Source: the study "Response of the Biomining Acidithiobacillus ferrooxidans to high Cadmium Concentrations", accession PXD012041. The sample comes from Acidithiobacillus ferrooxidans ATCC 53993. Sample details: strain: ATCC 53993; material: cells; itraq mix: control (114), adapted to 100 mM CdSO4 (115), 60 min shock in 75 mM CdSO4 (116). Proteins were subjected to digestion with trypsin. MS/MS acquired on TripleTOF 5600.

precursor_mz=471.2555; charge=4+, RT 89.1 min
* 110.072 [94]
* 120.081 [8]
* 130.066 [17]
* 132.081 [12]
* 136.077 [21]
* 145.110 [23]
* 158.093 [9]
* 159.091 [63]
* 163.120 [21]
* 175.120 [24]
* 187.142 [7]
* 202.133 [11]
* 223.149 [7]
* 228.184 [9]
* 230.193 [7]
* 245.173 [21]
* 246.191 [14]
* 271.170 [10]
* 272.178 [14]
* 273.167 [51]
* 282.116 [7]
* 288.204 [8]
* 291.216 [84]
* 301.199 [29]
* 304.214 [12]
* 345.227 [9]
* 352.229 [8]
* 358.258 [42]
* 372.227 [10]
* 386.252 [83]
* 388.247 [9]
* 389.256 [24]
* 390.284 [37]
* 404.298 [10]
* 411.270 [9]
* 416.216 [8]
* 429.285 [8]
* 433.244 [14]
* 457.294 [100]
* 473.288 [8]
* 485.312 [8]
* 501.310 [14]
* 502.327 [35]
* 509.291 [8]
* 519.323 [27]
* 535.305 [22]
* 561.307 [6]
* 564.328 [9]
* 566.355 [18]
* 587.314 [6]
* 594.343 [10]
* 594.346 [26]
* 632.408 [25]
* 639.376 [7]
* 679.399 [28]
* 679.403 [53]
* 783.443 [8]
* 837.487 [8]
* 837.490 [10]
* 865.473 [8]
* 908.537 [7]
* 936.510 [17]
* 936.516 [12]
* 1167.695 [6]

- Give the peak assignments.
  immonium H (110.07), immonium F (120.08), immonium Y (136.08), whole tag (145.11), y1-NH3 (158.09), immonium W (159.09), y1 (175.12), y2 (288.20), y3-NH3 (372.23), y3 (389.26), b4^2+ (433.24), y4-NH3 (485.31), y4 (502.33), y6-NH3 (679.40), b3 (679.40), y7 (783.44), a4 (837.49), b4 (865.47), b5 (936.52)

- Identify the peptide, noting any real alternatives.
  (itraq4)-FK(itraq4)DWAYSGHITLR (confidence 99%)

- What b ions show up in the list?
  b3, b4 and b5.